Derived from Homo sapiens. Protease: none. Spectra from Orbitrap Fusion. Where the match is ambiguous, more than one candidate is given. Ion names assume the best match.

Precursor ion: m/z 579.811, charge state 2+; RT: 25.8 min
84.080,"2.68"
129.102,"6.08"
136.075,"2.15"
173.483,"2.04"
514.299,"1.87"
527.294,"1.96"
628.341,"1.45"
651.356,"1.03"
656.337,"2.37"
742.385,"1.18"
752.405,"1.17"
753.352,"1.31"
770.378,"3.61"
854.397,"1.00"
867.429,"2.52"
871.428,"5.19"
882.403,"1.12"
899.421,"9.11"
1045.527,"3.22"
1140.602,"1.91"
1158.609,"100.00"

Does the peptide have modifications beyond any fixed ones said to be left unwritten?
No reportable modification.

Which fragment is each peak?
parent 1158.609, b7 899.421, y7-H2O 871.428, b6 770.378, imm. K-NH3 84.080, b5 656.337, b4 527.294, a5 628.341, b6-NH3 753.352, a6 742.385, b7-NH3 882.403

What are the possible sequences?
1. RLQEENEKL [99%]
Likely interfering peptide: YQDTHPERL, 2+, precursor 579.78. Ions: y4 514.299, y5 651.356, y6 752.405, y7 867.429